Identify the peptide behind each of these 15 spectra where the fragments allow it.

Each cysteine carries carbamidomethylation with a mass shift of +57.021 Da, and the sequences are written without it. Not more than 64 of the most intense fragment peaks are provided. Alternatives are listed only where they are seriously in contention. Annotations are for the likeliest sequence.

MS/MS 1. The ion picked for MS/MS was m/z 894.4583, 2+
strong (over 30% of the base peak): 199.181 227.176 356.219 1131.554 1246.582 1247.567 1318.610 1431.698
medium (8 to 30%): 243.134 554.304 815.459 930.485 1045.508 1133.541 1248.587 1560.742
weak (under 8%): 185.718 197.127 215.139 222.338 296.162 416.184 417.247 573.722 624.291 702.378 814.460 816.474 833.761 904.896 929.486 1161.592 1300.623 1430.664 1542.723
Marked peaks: none made
Peptide: unassigned

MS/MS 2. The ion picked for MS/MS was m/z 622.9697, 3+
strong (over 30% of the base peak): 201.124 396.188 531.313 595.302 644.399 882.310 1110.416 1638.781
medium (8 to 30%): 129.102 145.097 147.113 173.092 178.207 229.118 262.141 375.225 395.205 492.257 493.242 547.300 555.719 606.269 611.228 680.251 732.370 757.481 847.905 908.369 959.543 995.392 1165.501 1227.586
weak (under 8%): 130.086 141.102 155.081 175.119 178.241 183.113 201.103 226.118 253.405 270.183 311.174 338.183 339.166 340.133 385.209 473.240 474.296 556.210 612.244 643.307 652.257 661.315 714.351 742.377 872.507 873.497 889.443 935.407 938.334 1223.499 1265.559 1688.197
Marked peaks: none made
Peptide: no confident match

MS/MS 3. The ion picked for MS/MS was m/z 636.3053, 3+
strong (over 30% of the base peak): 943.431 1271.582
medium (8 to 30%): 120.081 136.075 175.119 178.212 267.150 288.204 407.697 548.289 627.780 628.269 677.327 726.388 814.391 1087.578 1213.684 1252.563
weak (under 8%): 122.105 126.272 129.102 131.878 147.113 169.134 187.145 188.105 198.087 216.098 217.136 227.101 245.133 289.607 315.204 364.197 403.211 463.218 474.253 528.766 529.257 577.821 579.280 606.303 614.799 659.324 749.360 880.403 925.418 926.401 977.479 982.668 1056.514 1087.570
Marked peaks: none made
Peptide: no reliable match

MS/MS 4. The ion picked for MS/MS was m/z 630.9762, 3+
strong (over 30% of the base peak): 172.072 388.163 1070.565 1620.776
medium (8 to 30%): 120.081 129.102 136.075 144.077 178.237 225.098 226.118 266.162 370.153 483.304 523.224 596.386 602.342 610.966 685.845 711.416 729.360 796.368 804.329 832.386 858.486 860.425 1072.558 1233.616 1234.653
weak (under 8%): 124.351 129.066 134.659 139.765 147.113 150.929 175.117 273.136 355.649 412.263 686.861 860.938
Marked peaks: none made
Peptide: no confident match

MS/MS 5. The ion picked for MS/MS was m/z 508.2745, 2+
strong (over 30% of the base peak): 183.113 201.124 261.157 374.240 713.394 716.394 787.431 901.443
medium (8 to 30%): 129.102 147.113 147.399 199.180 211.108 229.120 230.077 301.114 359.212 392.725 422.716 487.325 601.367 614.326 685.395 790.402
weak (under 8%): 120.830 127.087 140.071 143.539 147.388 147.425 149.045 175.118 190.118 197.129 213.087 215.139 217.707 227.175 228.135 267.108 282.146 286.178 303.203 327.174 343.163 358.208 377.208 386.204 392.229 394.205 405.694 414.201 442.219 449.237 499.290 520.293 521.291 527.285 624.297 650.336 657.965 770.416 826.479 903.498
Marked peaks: none made
Peptide: none found

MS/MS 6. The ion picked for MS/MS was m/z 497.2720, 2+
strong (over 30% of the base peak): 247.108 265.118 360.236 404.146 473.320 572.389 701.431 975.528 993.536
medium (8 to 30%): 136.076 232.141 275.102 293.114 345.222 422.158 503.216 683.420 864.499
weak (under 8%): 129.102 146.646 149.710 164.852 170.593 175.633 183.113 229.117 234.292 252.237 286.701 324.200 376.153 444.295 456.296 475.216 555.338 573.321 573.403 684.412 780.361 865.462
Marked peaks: 360.236 -> y3; 473.320 -> y4; 572.389 -> y5; 286.701 -> y5(2+); 701.431 -> y6; 864.499 -> y7; 293.114 -> b2; 422.158 -> b3; 129.102 -> y1-H2O; 456.296 -> y4-NH3; 683.420 -> y6-H2O; 684.412 -> y6-NH3; 275.102 -> b2-H2O; 404.146 -> b3-H2O; 503.216 -> b4-H2O; 265.118 -> a2; 993.536 -> p; 229.117 -> int(EV); 136.076 -> immonium Y
Peptide: EYEVIGRK
Certainty: 90%

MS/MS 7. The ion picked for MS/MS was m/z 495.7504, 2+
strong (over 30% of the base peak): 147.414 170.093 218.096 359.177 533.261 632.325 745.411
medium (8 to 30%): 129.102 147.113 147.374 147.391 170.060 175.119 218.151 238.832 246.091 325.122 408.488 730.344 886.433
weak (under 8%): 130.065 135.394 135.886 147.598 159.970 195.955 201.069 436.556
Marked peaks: 147.113 -> y1; 218.151 -> y2; 533.261 -> y5; 632.325 -> y6; 745.411 -> y7; 246.091 -> b2; 359.177 -> b3; 129.102 -> y1-H2O; 218.096 -> a2
Peptide: NMLVGEEAK
Certainty: 90%

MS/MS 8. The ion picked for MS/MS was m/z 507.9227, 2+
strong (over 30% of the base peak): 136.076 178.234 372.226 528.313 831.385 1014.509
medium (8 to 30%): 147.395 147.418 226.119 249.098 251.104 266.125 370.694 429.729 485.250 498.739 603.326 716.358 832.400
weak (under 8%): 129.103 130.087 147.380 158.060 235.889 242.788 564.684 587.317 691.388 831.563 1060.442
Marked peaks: none made
Peptide: no confident match

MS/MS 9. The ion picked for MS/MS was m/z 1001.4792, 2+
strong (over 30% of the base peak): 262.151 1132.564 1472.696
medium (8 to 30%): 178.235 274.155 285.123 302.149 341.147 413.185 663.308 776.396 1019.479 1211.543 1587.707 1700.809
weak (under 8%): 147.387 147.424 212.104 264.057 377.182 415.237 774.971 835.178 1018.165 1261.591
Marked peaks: none made
Peptide: not identified

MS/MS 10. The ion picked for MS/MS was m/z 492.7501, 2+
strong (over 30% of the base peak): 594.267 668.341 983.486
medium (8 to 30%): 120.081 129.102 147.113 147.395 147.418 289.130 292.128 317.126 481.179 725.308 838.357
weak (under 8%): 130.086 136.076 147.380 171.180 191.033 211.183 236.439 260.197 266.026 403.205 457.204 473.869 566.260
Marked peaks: 147.113 -> y1; 260.197 -> y2; 481.179 -> b4; 594.267 -> b5; 725.308 -> b6; 129.102 -> y1-H2O; 130.086 -> y1-NH3; 457.204 -> int(NDNI)
Peptide: HNDNIMLK
Certainty: 80%

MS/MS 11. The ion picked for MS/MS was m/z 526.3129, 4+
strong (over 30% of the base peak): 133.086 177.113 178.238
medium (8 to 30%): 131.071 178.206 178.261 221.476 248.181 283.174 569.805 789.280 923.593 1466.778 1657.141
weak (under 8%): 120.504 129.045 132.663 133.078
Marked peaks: none made
Peptide: no reliable match

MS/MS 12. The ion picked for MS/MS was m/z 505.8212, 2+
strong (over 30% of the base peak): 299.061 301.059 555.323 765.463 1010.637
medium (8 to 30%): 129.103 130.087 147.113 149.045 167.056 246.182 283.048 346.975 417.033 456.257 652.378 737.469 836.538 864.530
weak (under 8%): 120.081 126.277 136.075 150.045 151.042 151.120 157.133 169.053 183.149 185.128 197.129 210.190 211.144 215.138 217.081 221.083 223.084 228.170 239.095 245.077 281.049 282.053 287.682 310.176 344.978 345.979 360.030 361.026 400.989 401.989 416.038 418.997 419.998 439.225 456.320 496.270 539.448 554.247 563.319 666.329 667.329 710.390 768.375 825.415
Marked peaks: 147.113 -> y1; 246.182 -> y2; 456.320 -> y4; 456.257 -> b4; 555.323 -> b5; 652.378 -> b6; 765.463 -> b7; 864.530 -> b8; 129.103 -> y1-H2O; 130.087 -> y1-NH3; 228.170 -> y2-H2O; 737.469 -> a7; 836.538 -> a8; 1010.637 -> p; 157.133 -> int(AI-CO); 183.149 -> int(PL-CO); 185.128 -> int(AI); 197.129 -> int(VP); 211.144 -> int(PL)
Peptide: RAIDVPLVK
Certainty: 75%

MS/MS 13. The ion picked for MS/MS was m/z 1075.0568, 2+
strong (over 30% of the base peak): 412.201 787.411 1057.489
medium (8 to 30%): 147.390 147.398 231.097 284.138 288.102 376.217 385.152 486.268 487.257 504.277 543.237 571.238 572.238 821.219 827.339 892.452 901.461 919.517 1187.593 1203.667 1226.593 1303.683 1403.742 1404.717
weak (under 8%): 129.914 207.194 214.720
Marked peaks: none made
Peptide: unknown

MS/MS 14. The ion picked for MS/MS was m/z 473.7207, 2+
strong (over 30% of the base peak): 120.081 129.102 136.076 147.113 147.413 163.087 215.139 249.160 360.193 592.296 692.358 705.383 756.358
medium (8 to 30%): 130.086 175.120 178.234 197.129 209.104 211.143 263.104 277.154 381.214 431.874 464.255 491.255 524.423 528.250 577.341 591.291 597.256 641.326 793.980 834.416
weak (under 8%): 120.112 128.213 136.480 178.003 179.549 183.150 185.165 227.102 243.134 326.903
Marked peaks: none made
Peptide: unassigned

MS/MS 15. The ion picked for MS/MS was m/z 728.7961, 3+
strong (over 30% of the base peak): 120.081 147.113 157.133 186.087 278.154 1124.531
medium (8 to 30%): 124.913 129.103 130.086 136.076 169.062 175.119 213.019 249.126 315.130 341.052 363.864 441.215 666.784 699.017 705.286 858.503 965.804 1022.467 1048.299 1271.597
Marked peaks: none made
Peptide: unassigned

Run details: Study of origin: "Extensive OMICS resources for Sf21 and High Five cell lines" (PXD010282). The study covers Spodoptera frugiperda and Trichoplusia ni. Peptides were generated by digestion with trypsin. Peaks come from MaxQuant's processed lists, in which most multiply charged fragments are given as 1+.